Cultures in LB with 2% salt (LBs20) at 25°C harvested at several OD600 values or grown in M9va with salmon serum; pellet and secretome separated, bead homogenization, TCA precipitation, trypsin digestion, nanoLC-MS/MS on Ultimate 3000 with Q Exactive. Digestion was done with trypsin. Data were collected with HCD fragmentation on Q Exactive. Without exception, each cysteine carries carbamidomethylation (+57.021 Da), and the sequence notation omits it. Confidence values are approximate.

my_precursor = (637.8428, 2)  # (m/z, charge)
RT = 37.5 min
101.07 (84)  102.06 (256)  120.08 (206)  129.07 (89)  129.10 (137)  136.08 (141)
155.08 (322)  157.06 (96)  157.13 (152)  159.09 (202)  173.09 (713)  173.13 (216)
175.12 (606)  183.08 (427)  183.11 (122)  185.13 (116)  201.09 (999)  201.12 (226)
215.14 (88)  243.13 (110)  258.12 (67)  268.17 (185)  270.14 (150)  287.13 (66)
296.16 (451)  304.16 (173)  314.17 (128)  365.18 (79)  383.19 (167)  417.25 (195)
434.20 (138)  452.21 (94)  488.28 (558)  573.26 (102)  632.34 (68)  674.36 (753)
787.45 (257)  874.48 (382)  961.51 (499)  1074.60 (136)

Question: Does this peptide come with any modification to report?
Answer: None to report.

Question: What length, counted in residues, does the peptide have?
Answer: Peptide length = 11 residues.

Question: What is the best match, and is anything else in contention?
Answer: EALSSLWALER [very strong]

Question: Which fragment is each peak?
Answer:
ion	m/z
y1	175.12
y2	304.16
y3	417.25
y4	488.28
y5	674.36
y6	787.45
y7	874.48
y8	961.51
y9	1074.60
b2	201.09
b3	314.17
y2-NH3	287.13
b2-H2O	183.08
b3-H2O	296.16
b4-H2O	383.19
a1	102.06
a2	173.09
internal AL-CO	157.13
internal LS-CO	173.13
internal LS-H2O	183.11
internal AL	185.13
internal LS	201.12
internal LE-CO	215.14
internal LE	243.13
internal WA	258.12
imm. W	159.09

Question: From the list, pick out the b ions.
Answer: b2 and b3.